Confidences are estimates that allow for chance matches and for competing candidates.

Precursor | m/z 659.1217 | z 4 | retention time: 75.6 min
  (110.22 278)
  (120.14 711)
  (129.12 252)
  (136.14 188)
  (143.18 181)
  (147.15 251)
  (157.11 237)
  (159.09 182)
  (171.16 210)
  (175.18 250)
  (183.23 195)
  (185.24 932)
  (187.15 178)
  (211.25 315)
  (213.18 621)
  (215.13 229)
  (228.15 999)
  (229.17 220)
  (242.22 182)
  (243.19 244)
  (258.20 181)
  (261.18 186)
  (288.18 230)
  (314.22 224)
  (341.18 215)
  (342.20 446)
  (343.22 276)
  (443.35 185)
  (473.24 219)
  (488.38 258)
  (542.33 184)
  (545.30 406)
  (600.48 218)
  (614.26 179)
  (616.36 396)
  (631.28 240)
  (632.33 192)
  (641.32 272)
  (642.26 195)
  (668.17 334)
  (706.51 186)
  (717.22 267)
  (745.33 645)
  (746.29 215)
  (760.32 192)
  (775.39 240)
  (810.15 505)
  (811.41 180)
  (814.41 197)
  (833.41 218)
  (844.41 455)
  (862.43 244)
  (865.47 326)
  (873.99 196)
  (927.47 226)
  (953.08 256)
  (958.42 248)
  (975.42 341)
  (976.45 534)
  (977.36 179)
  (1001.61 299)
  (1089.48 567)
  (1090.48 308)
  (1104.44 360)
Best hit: LNSAVFPSAQGGPLMHVIAGK[Carbamidomethyl]AVALK (very low)
What each peak is: 147.15 [y(1)], 814.41 [y(8)], 927.47 [y(9)], 810.15 [y(16)++], 873.99 [y(17)++], 953.08 [y(19)++], 1001.61 [y(20)++], 668.17 [y(20)+++], 717.22 [y(21)+++], 228.15 [b(2)], 129.12 [y(1)-H2O], 242.22 [y(2)-H2O], 314.22 [y(3)-NH3], 243.19 [y(2)-NH3 or b(5)++], 614.26 [b(6)-H2O or b(13)++], 110.22 [Imm-H], 120.14 [Imm-F]

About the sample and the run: Source organism: Salmonella phage SPN3US. The sample: material: cells; medium: M9CA medium with glucose. Digested with trypsin. Spectra were acquired on Orbitrap Fusion Lumos. Fragment m/z values are accurate only to about 0.5.